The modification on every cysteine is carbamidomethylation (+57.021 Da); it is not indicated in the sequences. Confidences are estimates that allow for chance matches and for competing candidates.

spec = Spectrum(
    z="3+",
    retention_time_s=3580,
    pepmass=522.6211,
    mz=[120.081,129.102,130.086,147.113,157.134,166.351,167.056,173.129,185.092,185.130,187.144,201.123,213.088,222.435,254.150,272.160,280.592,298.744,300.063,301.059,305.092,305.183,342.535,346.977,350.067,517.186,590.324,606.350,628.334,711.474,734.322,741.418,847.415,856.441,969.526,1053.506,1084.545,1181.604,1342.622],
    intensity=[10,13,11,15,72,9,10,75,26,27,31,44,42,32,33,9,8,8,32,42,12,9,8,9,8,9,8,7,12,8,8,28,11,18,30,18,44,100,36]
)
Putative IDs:
1) IASIPDIDISTIGTK + a sodium ion in place of a proton (+21.982 Da) (site open) - 90%
From protein: Phosphoglucomutase (SMACR_04221, A0A8S8ZTC5)
Taxon: Sordaria macrospora
Precursor neutral mass: 1564.841 Da
Matched peaks: 147.113 [y1]; 305.183 [y3]; 606.350 [y6]; 856.441 [y8]; 969.526 [y9]; 1084.545 [y10]; 1181.604 [y11]; 185.130 [b2]; 272.160 [b3]; 847.415 [b8]; 129.102 [y1-H2O]; 130.086 [y1-NH3]; 201.123 [y4-NH3++]; 254.150 [b3-H2O]; 157.134 [a2]; 185.092 [int. PD-CO]; 213.088 [int. PD]

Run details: The sample was taken from Sordaria macrospora. For digestion, trypsin was used. Spectra from Q Exactive HF, fragmentation method HCD.